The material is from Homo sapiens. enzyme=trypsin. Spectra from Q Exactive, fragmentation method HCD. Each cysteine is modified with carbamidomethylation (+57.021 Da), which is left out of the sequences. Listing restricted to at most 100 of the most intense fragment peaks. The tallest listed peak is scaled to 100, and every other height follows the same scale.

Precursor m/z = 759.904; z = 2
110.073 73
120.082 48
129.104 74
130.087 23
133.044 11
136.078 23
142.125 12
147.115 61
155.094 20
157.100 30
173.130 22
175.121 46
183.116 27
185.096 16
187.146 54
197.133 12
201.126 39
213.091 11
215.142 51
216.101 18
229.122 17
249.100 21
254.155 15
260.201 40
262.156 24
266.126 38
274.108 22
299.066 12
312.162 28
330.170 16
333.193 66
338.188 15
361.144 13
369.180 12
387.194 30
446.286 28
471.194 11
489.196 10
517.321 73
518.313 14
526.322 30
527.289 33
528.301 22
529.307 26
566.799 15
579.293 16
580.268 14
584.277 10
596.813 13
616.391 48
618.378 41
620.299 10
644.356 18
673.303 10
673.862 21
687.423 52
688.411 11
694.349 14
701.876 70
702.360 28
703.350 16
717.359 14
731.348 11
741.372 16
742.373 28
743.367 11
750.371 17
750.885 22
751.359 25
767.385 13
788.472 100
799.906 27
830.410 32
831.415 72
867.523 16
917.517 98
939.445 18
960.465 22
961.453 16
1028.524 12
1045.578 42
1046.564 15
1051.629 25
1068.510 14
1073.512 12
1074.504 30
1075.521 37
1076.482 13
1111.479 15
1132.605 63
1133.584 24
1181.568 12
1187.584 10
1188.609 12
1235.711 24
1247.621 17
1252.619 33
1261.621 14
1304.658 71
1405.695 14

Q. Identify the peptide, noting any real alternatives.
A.
1. ITGDSQETAVAIASR (0.99)

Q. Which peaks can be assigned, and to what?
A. {"y1": 175.121, "a2": 187.146, "b2-H2O": 197.133, "b2": 215.142, "b3-H2O": 254.155, "y2": 262.156, "int(TGD)": 274.108, "y3": 333.193, "b4-H2O": 369.180, "b4": 387.194, "y4": 446.286, "y5": 517.321, "y11^2+": 566.799, "b6-H2O": 584.277, "y6": 616.391, "y7": 687.423, "y14-H2O^2+": 694.349, "y14^2+": 703.350, "precursor-H2O^2+": 750.885, "y8": 788.472, "y9": 917.517, "y10": 1045.578, "b11": 1073.512, "y11": 1132.605, "y12": 1247.621, "y13": 1304.658, "y14": 1405.695}

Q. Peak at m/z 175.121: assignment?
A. That's y1 at m/z 175.121, in other words the last residue (R), charge 1+.

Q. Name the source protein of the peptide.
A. Calcium-transporting ATPase type 2C member 1 (ATP2C1, P98194), residues 569 to 583.

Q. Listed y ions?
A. y1, y2, y3, y4, y5, y6, y7, y8, y9, y10, y11, y12, y13 and y14.